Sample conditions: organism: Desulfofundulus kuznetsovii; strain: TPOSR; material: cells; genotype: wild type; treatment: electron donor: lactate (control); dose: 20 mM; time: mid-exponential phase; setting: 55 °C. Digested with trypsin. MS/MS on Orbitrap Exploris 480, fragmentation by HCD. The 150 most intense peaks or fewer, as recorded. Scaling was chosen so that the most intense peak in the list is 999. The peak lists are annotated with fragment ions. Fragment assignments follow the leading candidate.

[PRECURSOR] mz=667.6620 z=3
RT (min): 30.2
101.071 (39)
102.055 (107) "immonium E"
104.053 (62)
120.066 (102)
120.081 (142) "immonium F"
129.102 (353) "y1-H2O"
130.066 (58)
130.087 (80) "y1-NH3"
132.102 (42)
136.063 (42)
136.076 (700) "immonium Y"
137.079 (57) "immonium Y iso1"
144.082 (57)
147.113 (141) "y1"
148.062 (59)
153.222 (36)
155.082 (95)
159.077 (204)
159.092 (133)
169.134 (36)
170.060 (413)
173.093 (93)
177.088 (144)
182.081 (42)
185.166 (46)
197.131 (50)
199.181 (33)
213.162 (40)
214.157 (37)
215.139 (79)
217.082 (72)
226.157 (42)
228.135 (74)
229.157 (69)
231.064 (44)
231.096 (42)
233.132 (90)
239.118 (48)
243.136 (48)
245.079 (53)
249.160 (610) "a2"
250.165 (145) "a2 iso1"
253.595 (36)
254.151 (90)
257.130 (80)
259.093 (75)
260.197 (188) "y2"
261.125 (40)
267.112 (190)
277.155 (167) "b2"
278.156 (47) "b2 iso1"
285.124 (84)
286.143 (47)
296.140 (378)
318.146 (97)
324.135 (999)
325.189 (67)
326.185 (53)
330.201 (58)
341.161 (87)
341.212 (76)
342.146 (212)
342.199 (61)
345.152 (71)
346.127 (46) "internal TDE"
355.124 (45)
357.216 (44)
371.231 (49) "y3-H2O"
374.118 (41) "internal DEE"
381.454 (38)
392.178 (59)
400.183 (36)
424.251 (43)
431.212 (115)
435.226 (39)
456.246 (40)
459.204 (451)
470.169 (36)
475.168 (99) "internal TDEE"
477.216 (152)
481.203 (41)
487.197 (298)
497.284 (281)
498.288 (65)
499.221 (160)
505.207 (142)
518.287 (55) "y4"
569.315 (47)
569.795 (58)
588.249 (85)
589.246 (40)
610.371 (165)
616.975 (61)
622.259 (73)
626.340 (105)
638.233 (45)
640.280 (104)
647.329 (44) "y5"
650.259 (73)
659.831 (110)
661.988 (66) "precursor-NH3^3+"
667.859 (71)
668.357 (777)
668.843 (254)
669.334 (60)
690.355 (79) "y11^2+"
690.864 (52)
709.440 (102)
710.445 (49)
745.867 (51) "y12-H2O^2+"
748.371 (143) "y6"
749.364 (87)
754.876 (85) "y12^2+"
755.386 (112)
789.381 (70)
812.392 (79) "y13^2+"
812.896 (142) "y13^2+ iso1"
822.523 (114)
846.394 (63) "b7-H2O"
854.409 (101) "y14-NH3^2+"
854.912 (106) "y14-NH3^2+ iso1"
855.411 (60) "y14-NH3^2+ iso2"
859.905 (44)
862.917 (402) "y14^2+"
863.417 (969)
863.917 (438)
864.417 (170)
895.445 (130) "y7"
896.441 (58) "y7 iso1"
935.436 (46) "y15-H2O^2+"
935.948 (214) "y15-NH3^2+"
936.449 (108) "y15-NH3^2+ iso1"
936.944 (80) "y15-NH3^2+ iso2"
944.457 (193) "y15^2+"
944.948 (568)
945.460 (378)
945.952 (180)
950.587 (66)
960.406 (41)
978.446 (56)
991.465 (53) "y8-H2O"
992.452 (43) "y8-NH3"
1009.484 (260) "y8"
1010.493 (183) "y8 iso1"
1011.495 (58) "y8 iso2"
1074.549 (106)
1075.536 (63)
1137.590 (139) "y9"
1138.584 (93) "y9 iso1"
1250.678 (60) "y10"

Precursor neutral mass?
1999.964 Da, the result of (m/z minus 1.00728) times 3.

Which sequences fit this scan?
IYTDEELKNFTEEELK - 99%